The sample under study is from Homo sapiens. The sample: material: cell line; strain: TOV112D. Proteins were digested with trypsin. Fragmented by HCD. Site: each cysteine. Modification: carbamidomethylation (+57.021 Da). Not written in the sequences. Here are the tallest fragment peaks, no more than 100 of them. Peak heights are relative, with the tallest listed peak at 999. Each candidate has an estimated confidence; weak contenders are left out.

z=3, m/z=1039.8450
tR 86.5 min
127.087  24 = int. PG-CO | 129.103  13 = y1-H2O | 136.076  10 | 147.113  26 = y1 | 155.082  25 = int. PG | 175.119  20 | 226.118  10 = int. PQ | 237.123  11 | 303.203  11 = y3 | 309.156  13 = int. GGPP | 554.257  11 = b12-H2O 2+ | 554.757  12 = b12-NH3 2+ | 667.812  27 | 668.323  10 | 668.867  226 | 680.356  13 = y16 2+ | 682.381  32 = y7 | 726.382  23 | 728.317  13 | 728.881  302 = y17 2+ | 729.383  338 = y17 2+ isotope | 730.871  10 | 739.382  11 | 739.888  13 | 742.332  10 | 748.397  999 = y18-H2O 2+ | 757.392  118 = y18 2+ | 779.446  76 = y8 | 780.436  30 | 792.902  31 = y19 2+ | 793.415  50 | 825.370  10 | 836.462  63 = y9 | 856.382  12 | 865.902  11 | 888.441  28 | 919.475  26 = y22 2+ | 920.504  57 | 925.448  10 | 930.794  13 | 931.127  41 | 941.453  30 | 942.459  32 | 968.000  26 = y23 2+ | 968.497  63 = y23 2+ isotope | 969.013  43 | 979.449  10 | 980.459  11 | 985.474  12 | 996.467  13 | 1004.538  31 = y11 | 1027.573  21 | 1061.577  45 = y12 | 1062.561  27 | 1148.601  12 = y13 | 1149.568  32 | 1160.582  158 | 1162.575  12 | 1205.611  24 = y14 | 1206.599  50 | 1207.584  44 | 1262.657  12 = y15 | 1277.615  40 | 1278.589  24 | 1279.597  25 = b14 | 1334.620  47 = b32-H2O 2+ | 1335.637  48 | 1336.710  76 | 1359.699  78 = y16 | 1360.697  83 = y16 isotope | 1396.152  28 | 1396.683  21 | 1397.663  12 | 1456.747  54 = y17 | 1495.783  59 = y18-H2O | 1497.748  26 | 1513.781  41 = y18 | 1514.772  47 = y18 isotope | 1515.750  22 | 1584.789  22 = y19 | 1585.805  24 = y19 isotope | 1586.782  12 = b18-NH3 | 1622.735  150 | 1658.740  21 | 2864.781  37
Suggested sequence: GERGAPGEKGEGGPPGVAGPPGGSGPAGPPGPQGVK picked at isotope +1
Match probability: 90%
Theoretical neutral mass: 3115.5435 Da | Share of listed intensity explained: 63% | Protein match: Collagen alpha-1(III) chain (COL3A1, P02461) | Organism: Homo sapiens | Observed mass: 3116.513 Da (M+1 peak) | Order not shown by the fragments: G1-G13, P15-V17, P26-A27, P30-Q33, G34-V35